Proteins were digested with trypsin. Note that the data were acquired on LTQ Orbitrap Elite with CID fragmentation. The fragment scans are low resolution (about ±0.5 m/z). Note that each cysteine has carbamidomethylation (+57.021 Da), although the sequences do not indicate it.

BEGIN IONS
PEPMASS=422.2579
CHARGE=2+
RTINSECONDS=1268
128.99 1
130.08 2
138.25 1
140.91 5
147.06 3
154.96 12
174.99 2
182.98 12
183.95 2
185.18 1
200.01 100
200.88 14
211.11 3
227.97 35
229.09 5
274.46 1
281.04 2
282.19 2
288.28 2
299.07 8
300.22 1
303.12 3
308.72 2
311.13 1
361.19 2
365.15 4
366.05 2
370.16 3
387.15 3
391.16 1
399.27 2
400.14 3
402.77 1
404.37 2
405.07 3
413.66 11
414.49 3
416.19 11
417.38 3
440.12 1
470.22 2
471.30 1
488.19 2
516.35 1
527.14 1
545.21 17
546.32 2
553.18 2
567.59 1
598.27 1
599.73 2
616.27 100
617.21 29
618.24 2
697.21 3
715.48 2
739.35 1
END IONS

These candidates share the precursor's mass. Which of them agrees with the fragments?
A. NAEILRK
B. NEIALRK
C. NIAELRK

NIAELRK, listed as C.

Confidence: 99%
Peak annotations:
130.08  y1-NH3
147.06  y1
200.01  a2
211.11  b2-NH3
227.97  b2
299.07  b3
303.12  y2
308.72  y5(2+)
365.15  y6(2+)
400.14  a4
416.19  y3
417.38  y3 M+1
545.21  y4
546.32  y4 M+1
616.27  y5
617.21  y5 M+1
697.21  b6